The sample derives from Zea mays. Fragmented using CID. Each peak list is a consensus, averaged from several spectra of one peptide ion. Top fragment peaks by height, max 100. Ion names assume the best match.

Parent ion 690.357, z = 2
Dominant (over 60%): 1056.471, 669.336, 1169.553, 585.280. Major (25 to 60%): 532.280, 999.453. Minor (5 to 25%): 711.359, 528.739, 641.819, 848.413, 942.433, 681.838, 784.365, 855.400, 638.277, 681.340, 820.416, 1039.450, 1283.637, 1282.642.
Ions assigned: 532.28 y4, 669.34 y5, 784.37 y6, 855.40 y7, 942.43 y8, 999.45 y9, 1056.47 y10, 528.74 y10^2+, 1169.55 y11, 585.28 y11^2+, 1282.64 y12, 641.82 y12^2+, 711.36 b8, 848.41 b9, 1039.45 y10-NH3, 820.42 a9, 681.34 precursor-H2O^2+, 681.84 precursor-NH3^2+, 1283.64 y12 M+1
Match: PILGGSADHPYPR
Estimated probability: 99%
PTMs: none; Monoisotopic mass: 1378.6993 Da; Bond coverage: 9 of 12; Residues whose order the peaks leave open: P10-R13